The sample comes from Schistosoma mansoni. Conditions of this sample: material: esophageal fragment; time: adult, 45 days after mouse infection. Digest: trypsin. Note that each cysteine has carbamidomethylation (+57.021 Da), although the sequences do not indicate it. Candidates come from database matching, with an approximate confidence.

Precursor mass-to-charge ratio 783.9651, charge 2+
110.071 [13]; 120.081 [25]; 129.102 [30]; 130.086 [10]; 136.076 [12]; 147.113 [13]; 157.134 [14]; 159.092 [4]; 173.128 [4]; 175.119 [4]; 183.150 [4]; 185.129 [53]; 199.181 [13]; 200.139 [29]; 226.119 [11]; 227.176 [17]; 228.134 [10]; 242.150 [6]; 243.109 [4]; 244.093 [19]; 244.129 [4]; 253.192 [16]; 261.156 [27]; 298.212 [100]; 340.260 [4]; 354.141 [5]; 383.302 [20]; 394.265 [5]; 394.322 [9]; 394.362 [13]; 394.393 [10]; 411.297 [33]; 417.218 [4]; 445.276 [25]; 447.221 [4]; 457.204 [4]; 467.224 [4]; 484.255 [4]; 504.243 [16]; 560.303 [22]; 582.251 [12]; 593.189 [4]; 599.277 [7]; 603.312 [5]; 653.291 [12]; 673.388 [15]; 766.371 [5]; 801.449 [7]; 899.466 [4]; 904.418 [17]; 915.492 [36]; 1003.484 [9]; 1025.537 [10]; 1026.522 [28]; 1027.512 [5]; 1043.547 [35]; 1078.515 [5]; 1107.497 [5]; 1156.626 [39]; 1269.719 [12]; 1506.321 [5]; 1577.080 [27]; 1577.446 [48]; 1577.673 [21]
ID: LALLIQNQLDAINK
Match confidence: near certain, 99%
Chemical formula: C70H123N19O21
Calculated mass: 1565.9141 Da
Error: +1.0 ppm
Matched intensity: 58%
Cleavages seen: 11 of 13
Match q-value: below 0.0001
Neutral mass: 1565.916 Da
Assigned peaks:
m/z 129.102: y1-H2O
m/z 130.086: y1-NH3
m/z 147.113: y1
m/z 157.134: a2
m/z 185.129: b2
m/z 199.181: int LL-CO
m/z 227.176: int LL
m/z 242.150: int IQ
m/z 243.109: int QN
m/z 244.129: y2-NH3
m/z 261.156: y2
m/z 298.212: b3
m/z 340.260: int LLI
m/z 383.302: a4
m/z 411.297: b4
m/z 445.276: y4
m/z 484.255: int IQNQ
m/z 560.303: y5
m/z 673.388: y6
m/z 801.449: y7
m/z 915.492: y8
m/z 1025.537: y9-H2O
m/z 1026.522: y9-NH3
m/z 1043.547: y9
m/z 1156.626: y10
m/z 1269.719: y11
Another precursor seems to contribute: NISFTVWDVGGQDK, charge 2, m/z 783.38; its peaks: b2 228.134, y4 447.221, y5 504.243, y6 603.312, y8 904.418, y9 1003.484